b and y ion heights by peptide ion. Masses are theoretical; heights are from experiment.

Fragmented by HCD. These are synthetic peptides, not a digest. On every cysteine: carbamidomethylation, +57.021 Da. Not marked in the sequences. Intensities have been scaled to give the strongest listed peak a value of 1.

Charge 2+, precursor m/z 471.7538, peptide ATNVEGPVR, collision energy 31
173.09  0.151 b2
175.12  0.099 y1
274.19  0.007 y2
287.14  0.183 b3
328.69  0.015 y6++
371.24  0.069 y3
385.71  0.006 y7++
386.20  0.057 b4
428.26  0.742 y4
515.25  0.008 b5
557.30  1.000 y5
656.37  0.336 y6
770.42  0.490 y7
871.46  0.017 y8

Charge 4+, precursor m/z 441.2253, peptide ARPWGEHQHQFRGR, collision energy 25
130.09  0.004 y3+++
175.12  0.029 y1
228.15  0.127 b2
232.14  0.017 y2
256.14  0.021 b4++
267.48  0.012 y6+++
268.16  0.018 y4++
284.65  0.019 b5++
310.17  0.008 y7+++
332.19  0.059 y5++
349.17  0.041 b6++
355.85  0.725 y8+++
398.87  0.046 y9+++
400.72  0.740 y6++
409.86  0.009 b10+++
417.70  0.308 b7++
417.87  0.071 y10+++
464.75  1.000 y7++
479.90  0.035 y11+++
481.73  0.237 b8++
510.92  0.025 b12+++
511.28  0.064 b4
512.25  0.535 y12+++
529.93  0.010 b13+++
533.28  0.529 y8++
550.26  0.034 b9++
564.29  0.021 y13+++
568.30  0.189 b5
597.80  0.043 y9++
614.29  0.009 b10++
626.31  0.187 y10++
663.37  0.008 y5
697.34  0.449 b6
719.35  0.070 y11++
834.40  0.083 b7
962.46  0.012 b8

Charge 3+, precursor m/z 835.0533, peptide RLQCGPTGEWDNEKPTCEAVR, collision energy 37
175.12  0.126 y1
270.19  0.030 b2
274.19  0.015 y2
345.22  0.069 y3
398.25  0.056 b3
416.70  0.052 y7++
474.27  0.026 y4
480.75  0.022 y8++
558.28  0.055 b4
593.28  0.012 b10++
602.29  0.016 y10++
615.30  0.095 b5
634.30  0.061 y5
650.79  0.010 b11++
659.81  0.013 y11++
735.35  0.095 y6
772.33  0.016 b13++
813.40  0.090 b7
832.40  1.000 y7
870.43  0.070 b8
960.49  0.124 y8
999.47  0.279 b9
1089.54  0.037 y9
1185.55  0.040 b10
1203.58  0.056 y10
1300.57  0.160 b11
1318.61  0.048 y11
1414.62  0.026 b12
1504.68  0.014 y12
1543.66  0.044 b13

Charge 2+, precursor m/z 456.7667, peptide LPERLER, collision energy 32
175.12  0.929 y1
211.14  0.095 b2
287.18  0.453 y4++
304.16  0.120 y2
340.19  0.045 b3
351.70  0.062 y5++
400.22  1.000 y6++
417.25  0.181 y3
496.29  0.114 b4
573.35  0.028 y4
609.37  0.044 b5
702.39  0.060 y5
738.41  0.497 b6
799.44  0.092 y6

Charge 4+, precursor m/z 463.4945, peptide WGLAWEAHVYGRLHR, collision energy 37
175.12  0.931 y1
244.11  0.061 b2
312.18  0.073 y2
346.53  0.166 y8+++
370.21  0.056 y9+++
401.23  0.245 y6++
425.26  0.062 y3
450.76  0.511 y7++
519.29  0.397 y8++
554.81  0.863 y9++
619.33  1.000 y10++
712.37  0.522 y11++
747.89  0.565 y12++
801.45  0.071 y6
900.52  0.049 y7

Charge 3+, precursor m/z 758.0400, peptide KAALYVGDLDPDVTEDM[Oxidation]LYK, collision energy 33
147.11  0.440 y1
200.14  0.059 b2
271.18  0.078 b3
310.18  0.317 y2
384.26  0.268 b4
409.72  0.069 b8++
423.26  0.101 y3
547.32  0.491 b5
570.30  0.184 y4
613.78  0.601 y10++
646.39  0.558 b6
685.32  0.359 y5
703.41  0.165 b7
729.88  0.077 b14++
814.37  0.283 y6
818.44  0.625 b8
915.41  0.951 y7
931.52  0.261 b9
1014.48  0.357 y8
1046.55  1.000 b10
1129.51  0.311 y9
1226.56  0.398 y10
1258.63  0.256 b12

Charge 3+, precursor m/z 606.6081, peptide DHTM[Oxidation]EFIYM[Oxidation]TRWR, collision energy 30
175.12  0.082 y1
253.09  1.000 b2
259.15  0.011 y3++
354.14  0.121 b3
361.20  0.017 y2
464.73  0.012 y6++
521.27  0.018 y7++
594.80  0.102 y8++
630.22  0.034 b5
659.32  0.089 y9++
732.84  0.153 y10++
777.29  0.019 b6
783.37  0.445 y11++
890.37  0.040 b7

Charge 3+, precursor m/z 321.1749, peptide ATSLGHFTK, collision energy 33
147.11  0.989 y1
173.09  0.190 b2
248.16  0.437 y2
266.65  0.133 y4++
295.16  0.138 y5++
351.70  0.133 y6++
395.23  0.752 y3
532.29  0.196 y4
589.31  1.000 y5
702.39  0.169 y6
789.43  0.090 y7

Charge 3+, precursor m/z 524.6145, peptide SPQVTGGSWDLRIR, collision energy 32
175.12  0.077 y1
185.09  0.129 b2
222.66  0.002 y3++
279.20  0.326 y4++
288.20  0.021 y2
313.15  0.084 b3
336.71  0.009 y5++
412.22  0.043 b4
429.75  0.014 y6++
444.30  0.006 y3
473.27  0.020 y7++
501.78  0.075 y8++
513.27  0.014 b5
530.29  0.332 y9++
557.39  0.092 y4
570.29  0.003 b6
580.81  1.000 y10++
627.31  0.004 b7
630.35  0.800 y11++
672.42  0.011 y5
694.38  0.492 y12++
699.36  0.013 b13++
714.34  0.002 b8
742.90  0.022 y13++
858.49  0.004 y6
945.53  0.002 y7
1002.55  0.002 y8
1015.45  0.003 b10
1059.57  0.008 y9
1160.62  0.008 y10

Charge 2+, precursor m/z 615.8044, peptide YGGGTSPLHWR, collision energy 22
175.12  0.330 y1
221.09  0.083 b2
361.20  0.478 y2
477.25  0.124 y8++
498.26  0.148 y3
505.76  0.630 y9++
534.27  1.000 y10++
708.39  0.917 y5
795.43  0.621 y6
870.41  0.320 b9
896.47  0.134 y7
1010.52  0.349 y9
1056.49  0.126 b10
1067.54  0.143 y10

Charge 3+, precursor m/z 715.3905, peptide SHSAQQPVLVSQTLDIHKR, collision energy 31
175.12  0.221 y1
225.10  0.955 b2
277.18  0.061 y4++
303.21  0.130 y2
312.13  0.203 b3
320.15  0.141 b6++
334.70  0.025 y5++
368.67  0.417 b7++
383.17  0.080 b4
391.24  0.065 y6++
418.21  0.447 b8++
440.27  0.194 y3
441.76  0.066 y7++
474.75  0.204 b9++
505.79  0.029 y8++
511.23  0.177 b5
524.28  0.072 b10++
549.31  0.312 y9++
553.36  0.344 y4
567.80  0.048 b11++
598.84  0.111 y10++
639.28  0.864 b6
655.38  0.116 y11++
668.38  0.372 y5
682.35  0.034 b13++
736.34  0.042 b7
753.44  0.398 y13++
781.47  0.304 y6
835.41  0.487 b8
881.50  0.076 y15++
882.52  0.519 y7
917.02  0.145 y16++
948.49  0.377 b9
960.54  0.398 y17++
1010.57  0.270 y8
1047.56  0.108 b10
1097.61  1.000 y9
1134.59  0.035 b11
1196.67  0.445 y10
1309.76  0.335 y11
1408.83  0.043 y12
1505.88  0.193 y13

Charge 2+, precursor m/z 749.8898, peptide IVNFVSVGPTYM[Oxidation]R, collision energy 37
175.12  0.344 y1
213.16  0.678 b2
322.15  0.066 y2
327.20  1.000 b3
474.27  0.203 b4
683.32  0.114 y5
740.34  0.493 y6
839.41  0.170 y7
926.44  0.432 y8
1025.51  0.114 y9
1286.62  0.065 y11

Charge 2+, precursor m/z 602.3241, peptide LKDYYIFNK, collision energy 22
147.11  0.134 y1
242.19  0.366 b2
261.16  0.088 y2
261.16  0.088 y4++
357.21  0.137 b3
408.22  0.149 y3
520.28  0.043 b4
521.31  0.071 y4
545.78  0.344 y8++
683.34  0.059 b5
684.37  0.149 y5
796.42  0.135 b6
847.43  0.149 y6
943.49  0.062 b7
962.46  1.000 y7
1057.54  0.057 b8

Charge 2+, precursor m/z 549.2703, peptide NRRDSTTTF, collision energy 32
166.09  0.585 y1
267.13  0.723 y2
271.64  1.000 b4++
315.16  0.088 b5++
365.68  0.092 b6++
416.21  0.343 b7++
427.25  0.094 b3
466.73  0.436 b8++
542.28  0.209 b4
827.39  0.135 y7